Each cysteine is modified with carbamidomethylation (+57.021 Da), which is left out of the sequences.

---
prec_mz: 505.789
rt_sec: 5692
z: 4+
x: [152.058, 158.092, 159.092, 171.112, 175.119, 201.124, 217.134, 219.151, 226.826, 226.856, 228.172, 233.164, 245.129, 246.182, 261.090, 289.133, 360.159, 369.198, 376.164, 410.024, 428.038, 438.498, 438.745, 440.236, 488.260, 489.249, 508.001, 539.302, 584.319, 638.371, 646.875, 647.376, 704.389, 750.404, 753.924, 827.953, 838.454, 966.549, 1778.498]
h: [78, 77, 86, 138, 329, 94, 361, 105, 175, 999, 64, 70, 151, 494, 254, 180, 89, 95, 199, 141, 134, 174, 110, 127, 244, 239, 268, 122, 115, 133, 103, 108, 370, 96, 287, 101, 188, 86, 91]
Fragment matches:
175.119: y1+
369.198: y3+
440.236: y4+
539.302: y5+
638.371: y6+
838.454: y8+
966.549: y9+
646.875: y13++
704.389: y14++
753.924: y15++
584.319: y17+++
438.498: y17++++
171.112: b2+
158.092: y1-NH3+
438.745: y17++++ iso1
647.376: y13++ iso1
Call: IGVPFVDGGVIKAEVVAHGR
Reliability: near certain
Modifications: none | Molecular formula: C92H150N26O25 | Monoisotopic mass: 2019.1265 Da | Explained intensity: 35% | Bond coverage: 12 of 19 | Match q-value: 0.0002 | Measured neutral mass: 2019.127 Da | Residues whose order the peaks leave open: I1-G2, P4-F5, G8-I11, A13-E14, H18-G19

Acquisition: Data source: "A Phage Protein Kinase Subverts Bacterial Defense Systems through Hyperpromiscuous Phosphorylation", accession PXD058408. This one is from Escherichia coli. The sample: material: cells. Peptides were generated by digestion with trypsin. Method used for fragmentation: HCD.